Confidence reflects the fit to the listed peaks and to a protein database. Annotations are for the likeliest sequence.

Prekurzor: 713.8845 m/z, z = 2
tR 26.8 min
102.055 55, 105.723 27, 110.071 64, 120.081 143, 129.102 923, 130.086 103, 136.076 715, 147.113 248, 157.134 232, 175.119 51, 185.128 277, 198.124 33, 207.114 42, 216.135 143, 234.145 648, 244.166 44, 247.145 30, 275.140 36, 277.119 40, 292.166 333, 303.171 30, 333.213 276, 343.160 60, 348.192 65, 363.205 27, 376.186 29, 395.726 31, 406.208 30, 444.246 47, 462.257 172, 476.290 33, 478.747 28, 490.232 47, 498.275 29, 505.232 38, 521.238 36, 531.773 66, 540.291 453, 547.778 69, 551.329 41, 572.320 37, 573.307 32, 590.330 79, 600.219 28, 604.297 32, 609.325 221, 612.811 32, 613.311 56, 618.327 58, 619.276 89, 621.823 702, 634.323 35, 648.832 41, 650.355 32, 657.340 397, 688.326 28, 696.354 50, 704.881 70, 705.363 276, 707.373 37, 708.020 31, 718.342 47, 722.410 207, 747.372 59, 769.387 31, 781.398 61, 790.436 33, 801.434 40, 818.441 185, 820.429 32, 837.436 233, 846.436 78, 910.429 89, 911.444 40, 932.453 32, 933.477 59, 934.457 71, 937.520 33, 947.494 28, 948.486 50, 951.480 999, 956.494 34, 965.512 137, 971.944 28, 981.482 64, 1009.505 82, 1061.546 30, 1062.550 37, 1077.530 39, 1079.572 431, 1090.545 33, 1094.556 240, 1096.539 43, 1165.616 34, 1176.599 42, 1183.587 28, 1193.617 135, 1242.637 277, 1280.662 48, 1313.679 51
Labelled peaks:
* 147.113 = y1 +K
* 234.145 = y2 +S
* 333.213 = y3 +V
* 462.257 = y4 +E
* 609.325 = y5 +F
* 722.410 = y6 +L
* 837.436 = y7 +D
* 951.480 = y8 +N
* 1079.572 = y9 +K
* 540.291 = y9++
* 1242.637 = y10 +Y
* 621.823 = y10++
* 1313.679 = y11 +A
* 657.340 = y11++
* 185.128 = b2 +LA
* 348.192 = b3 +Y
* 476.290 = b4 +K
* 590.330 = b5 +N
* 705.363 = b6 +D
* 818.441 = b7 +L
* 965.512 = b8 +F
* 1094.556 = b9 +E
* 547.778 = b9++
* 1193.617 = b10 +V
* 1280.662 = b11 +S
* 129.102 = y1-H2O
* 130.086 = y1-NH3
* 216.135 = y2-H2O
* 444.246 = y4-H2O
* 933.477 = y8-H2O
* 934.457 = y8-NH3
* 1062.550 = y9-NH3
* 531.773 = y9-NH3++
* 612.811 = y10-H2O++
* 613.311 = y10-NH3++
* 648.832 = y11-NH3++
* 572.320 = b5-H2O
* 573.307 = b5-NH3
* 688.326 = b6-NH3
* 947.494 = b8-H2O
* 948.486 = b8-NH3
* 1077.530 = b9-NH3
* 1176.599 = b10-NH3
* 157.134 = a2
* 937.520 = a8
* 704.881 = precursor-H2O++
* 277.119 = int. FE
* 292.166 = int. YK
* 343.160 = int. NDL
* 363.205 = int. AYK
* 376.186 = int. DLF
* 406.208 = int. YKN
* 490.232 = int. NDLF
* 505.232 = int. DLFE
* 521.238 = int. YKND
* 102.055 = immonium E
* 120.081 = immonium F
* 136.076 = immonium Y
Call: LAYKNDLFEVSK (0.99)
Formula: C66H103N15O20; Precursor error: +2.8 ppm; Bonds covered: 11 of 11; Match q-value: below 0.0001; Source protein: Peptidoglycan-binding lysin domain protein (Celly_0224, F0RH21); Location: 748-759

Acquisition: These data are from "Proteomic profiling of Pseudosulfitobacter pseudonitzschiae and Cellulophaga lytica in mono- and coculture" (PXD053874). Species in the dataset: Cellulophaga lytica and Pseudosulfitobacter pseudonitzschiae. Experimental condition: material: cells from agar colonies; medium: RMAR agar (1.2% agar). The proteins were cleaved with trypsin. Measured on Orbitrap Exploris 480 (HCD).